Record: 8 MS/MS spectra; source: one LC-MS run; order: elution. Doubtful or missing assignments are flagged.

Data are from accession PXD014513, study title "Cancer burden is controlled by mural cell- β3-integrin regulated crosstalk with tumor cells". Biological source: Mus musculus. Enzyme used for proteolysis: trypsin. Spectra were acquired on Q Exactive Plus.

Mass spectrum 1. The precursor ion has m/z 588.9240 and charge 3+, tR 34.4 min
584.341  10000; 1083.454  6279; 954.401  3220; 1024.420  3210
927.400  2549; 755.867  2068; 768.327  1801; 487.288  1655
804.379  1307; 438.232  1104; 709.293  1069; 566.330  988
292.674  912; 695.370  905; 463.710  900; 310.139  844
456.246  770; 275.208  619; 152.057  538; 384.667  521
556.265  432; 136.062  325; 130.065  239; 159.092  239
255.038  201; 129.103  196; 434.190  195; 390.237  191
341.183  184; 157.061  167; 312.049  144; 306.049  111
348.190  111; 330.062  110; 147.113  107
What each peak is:
y1-H2O	129.103
y1	147.113
b2-H3PO4	157.061
imm W	159.092
b2	255.038
y2	275.208
y5++	292.674
int(PPD)	310.139
int(PDK)	341.183
y6-H2O++	348.190
b7-H3PO4++	384.667
y3	390.237
int(PPDK)	438.232
y4	487.288
precursor-H3PO4+++	556.265
y5-H2O	566.330
y5	584.341
y6-H2O	695.370
y12++	755.867
b7-H3PO4	768.327
b8-H3PO4	954.401
b9-H3PO4	1083.454
Shortlist:
1. SS[Phospho]PERNDWEPPDKK [70%]
2. S[Phospho]SPERNDWEPPDKK [30%]
The peaks do not settle the modification site.
Protein: Sorbin and SH3 domain containing 1 (Sorbs1, A0A286YCI8)

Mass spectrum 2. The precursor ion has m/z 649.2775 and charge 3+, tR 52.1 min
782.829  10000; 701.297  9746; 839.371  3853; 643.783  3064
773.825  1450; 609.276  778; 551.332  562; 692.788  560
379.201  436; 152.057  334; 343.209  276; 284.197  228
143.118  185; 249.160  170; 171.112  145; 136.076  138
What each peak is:
imm Y	136.076
a2	143.118
b2	171.112
b3	284.197
y3	343.209
y6++	379.201
y10++	609.276
y11-H3PO4++	643.783
y12-H3PO4++	701.297
y13-H3PO4++	782.829
y14-H3PO4++	839.371
Shortlist:
1. GLLYDS[Phospho]SEEDEERPAR [85%]
2. another sequence or form [15%]
Precursor mass error: +0.2 ppm; Protein: DNA replication licensing factor MCM2 (Mcm2, P97310)

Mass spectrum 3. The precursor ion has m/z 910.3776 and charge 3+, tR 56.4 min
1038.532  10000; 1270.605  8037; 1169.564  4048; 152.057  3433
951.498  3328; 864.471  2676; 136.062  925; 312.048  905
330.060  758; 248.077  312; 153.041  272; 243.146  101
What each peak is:
b2	243.146
y8	864.471
y9	951.498
y10	1038.532
y11	1169.564
y12	1270.605
Shortlist:
1. NKS[Phospho]ESQC[Carbamidomethyl]DEDSVTMSSSSLSETLK [40%]
2. NKSES[Phospho]QC[Carbamidomethyl]DEDSVTMSSSSLSETLK [35%]
3. NKSESQC[Carbamidomethyl]DEDS[Phospho]VTMSSSSLSETLK [15%]
The peaks do not settle the modification site.
Protein: Hamartin (Tsc1, Q9EP53)

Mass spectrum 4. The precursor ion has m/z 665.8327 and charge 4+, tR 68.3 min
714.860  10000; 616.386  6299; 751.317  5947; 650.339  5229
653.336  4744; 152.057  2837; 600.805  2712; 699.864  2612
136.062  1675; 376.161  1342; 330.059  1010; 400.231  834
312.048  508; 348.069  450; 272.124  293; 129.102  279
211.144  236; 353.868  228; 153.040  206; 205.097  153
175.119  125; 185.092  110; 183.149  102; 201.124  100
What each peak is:
y1	175.119
int(PL-CO)	183.149
int(PS)	185.092
int(SL)	201.124
int(PL)	211.144
y6++	376.161
y3	400.231
b11++	600.805
b12++	650.339
y6-H3PO4	653.336
b13++	714.860
y6	751.317
Shortlist:
1. KADGPRPSLDYVELSPLAPSS[Phospho]PQR [75%]
2. KADGPRPSLDYVELSPLAPS[Phospho]SPQR [15%]
The peaks do not settle the modification site.
Protein: TRIO and F-actin-binding protein (Triobp, Q99KW3)

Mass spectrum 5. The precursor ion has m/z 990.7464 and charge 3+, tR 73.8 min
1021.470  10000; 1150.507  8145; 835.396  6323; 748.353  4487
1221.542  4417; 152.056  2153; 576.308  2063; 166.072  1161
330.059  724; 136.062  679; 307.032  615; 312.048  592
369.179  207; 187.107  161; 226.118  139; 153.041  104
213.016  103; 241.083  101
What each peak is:
a2	187.107
int(PQ)	226.118
y6	576.308
y8	748.353
y9	835.396
y10	1021.470
y11	1150.507
y12	1221.542
Shortlist:
1. DVAGPQSESDLEES[Phospho]GPAAEWSGDGSGSLR [20%]
2. DVAGPQS[Phospho]ESDLEESGPAAEWSGDGSGSLR [20%]
3. DVAGPQSES[Phospho]DLEESGPAAEWSGDGSGSLR [15%]
4. another sequence or form [45%]
The peaks do not settle the modification site.

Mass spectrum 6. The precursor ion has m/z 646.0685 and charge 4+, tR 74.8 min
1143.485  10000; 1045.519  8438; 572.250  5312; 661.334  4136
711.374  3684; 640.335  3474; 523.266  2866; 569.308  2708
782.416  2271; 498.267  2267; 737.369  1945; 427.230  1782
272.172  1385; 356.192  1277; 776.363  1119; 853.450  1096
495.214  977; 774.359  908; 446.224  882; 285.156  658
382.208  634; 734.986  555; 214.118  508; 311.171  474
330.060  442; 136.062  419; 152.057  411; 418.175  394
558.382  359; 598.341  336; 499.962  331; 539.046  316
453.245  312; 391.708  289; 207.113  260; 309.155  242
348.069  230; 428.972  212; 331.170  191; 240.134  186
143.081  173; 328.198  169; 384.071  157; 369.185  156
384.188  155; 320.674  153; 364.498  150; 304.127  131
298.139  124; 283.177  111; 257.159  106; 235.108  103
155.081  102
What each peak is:
b2	143.081
int(PG)	155.081
b3	214.118
a4	257.159
y2	272.172
b4	285.156
int(PGPG)	309.155
a5	328.198
b5	356.192
y8-H3PO4++	369.185
y8++	418.175
b6	427.230
y10-H3PO4++	446.224
y10++	495.214
b7	498.267
y12-H3PO4++	523.266
b8	569.308
y12++	572.250
b9	640.335
b10	711.374
y8-H3PO4	737.369
b11	782.416
b12	853.450
y12-H3PO4	1045.519
y12	1143.485
Shortlist:
1. AAAAAAAAAAAAASVGGTIPGPGPGGGQS[Phospho]PR [99%]
Precursor mass error: +0.1 ppm; Protein: Putative Polycomb group protein ASXL2 (Asxl2, Q8BZ32)

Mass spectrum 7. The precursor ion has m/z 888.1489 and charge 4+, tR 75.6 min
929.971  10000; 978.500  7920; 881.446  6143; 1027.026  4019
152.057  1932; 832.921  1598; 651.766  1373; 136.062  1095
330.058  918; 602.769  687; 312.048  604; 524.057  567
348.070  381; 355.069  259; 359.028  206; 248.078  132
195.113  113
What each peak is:
int(PP)	195.113
b14-H3PO4++	651.766
y15++	832.921
y16++	881.446
y17++	929.971
y18++	978.500
y19++	1027.026
Shortlist:
1. AS[Phospho]PGSSSGGDRS[Phospho]PPPPPPPPPSDEALLHC[Carbamidomethyl]VLEGK [25%]
2. ASPGS[Phospho]SSGGDRS[Phospho]PPPPPPPPPSDEALLHC[Carbamidomethyl]VLEGK [5%]
3. ASPGSS[Phospho]SGGDRS[Phospho]PPPPPPPPPSDEALLHC[Carbamidomethyl]VLEGK [5%]
4. AS[Phospho]PGSSS[Phospho]GGDRSPPPPPPPPPSDEALLHC[Carbamidomethyl]VLEGK [5%]
5. another sequence or form [60%]
The peaks do not settle the modification site.

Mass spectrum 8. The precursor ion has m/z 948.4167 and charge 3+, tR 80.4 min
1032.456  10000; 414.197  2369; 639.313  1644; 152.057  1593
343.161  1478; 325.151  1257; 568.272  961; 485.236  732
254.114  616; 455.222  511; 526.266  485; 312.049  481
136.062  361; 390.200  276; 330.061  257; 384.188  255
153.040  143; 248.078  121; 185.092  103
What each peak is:
b2	185.092
b3-H2O	254.114
b4-H2O	325.151
b4	343.161
y4	390.200
b5	414.197
b6	485.236
b7-H2O	568.272
b8-H2O	639.313
y12	1032.456
Shortlist:
1. [Acetyl]-AASAAATAAASAATAASAASGS[Phospho]PGSGEGSAGGEK [20%]
2. [Acetyl]-AASAAATAAASAATAASAAS[Phospho]GSPGSGEGSAGGEK [10%]
3. [Acetyl]-AASAAAT[Phospho]AAASAATAASAASGSPGSGEGSAGGEK [10%]
4. [Acetyl]-AASAAATAAASAATAAS[Phospho]AASGSPGSGEGSAGGEK [10%]
5. another sequence or form [50%]
The peaks do not settle the modification site.